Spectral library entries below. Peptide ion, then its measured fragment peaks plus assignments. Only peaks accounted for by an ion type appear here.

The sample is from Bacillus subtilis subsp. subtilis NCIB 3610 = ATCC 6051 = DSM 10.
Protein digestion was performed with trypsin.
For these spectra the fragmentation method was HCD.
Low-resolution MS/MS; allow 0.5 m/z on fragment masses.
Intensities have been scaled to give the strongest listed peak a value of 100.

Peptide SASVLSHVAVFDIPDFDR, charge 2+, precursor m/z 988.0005
1194.58 : 100 [y10]
1195.53 : 92 [y10 13C]
327.18 : 81 [b4-H2O]
762.24 : 79 [y6]
437.13 : 79 [y3]
649.25 : 66 [y5]
345.29 : 54 [b4]
1024.36 : 46 [y8]
781.32 : 44 [b8]
852.49 : 42 [b9]
228.04 : 35 [b3-H2O]
246.12 : 35 [b3]
430.24 : 35 [a5]
650.23 : 33 [y5 13C]
440.28 : 32 [b5-H2O]
Reliability: secure, 99%

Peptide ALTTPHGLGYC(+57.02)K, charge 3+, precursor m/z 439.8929
466.45 : 100 [y8++]
417.87 : 81 [y7++]
697.21 : 58 [y6]
931.34 : 35 [y8]
527.15 : 24 [y4]
834.25 : 22 [y7]
307.11 : 22 [y2]
567.48 : 20 [y10++]
698.21 : 19 [y6 13C]
932.36 : 17 [y8 13C]
369.14 : 17 [b4-H2O]
835.34 : 10 [y7 13C]
268.17 : 9 [b3-H2O]
640.20 : 8 [y5]
507.90 : 8 [y9-H2O++]
470.18 : 5 [y3]
641.22 : 4 [y5 13C]
Reliability: secure, 99%

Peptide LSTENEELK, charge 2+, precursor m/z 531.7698
761.37 : 100 [y6]
632.23 : 52 [y5]
762.42 : 27 [y6 13C]
389.25 : 25 [y3]
522.91 : 22 [p-H2O++]
302.14 : 22 [b3]
201.10 : 18 [b2]
633.30 : 11 [y5 13C]
413.10 : 11 [b4-H2O]
403.20 : 11 [a4]
674.19 : 8 [b6]
284.18 : 8 [b3-H2O]
274.13 : 7 [a3]
260.12 : 6 [y2]
Reliability: secure, 98%

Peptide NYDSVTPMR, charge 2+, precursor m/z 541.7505
805.31 : 100 [y7]
250.12 : 92 [a2]
690.33 : 63 [y6]
504.22 : 45 [y4]
403.17 : 29 [y3]
603.43 : 24 [y5]
278.15 : 23 [b2]
386.19 : 21 [y3-NH3]
806.39 : 20 [y7 13C]
691.36 : 12 [y6 13C]
261.06 : 12 [b2-NH3]
376.17 : 10 [b3-NH3]
393.16 : 10 [b3]
787.30 : 9 [y7-H2O]
505.19 : 7 [y4 13C]
487.22 : 7 [y4-NH3]
404.11 : 5 [y3 13C]
375.07 : 4 [b3-H2O]
Reliability: secure, 99%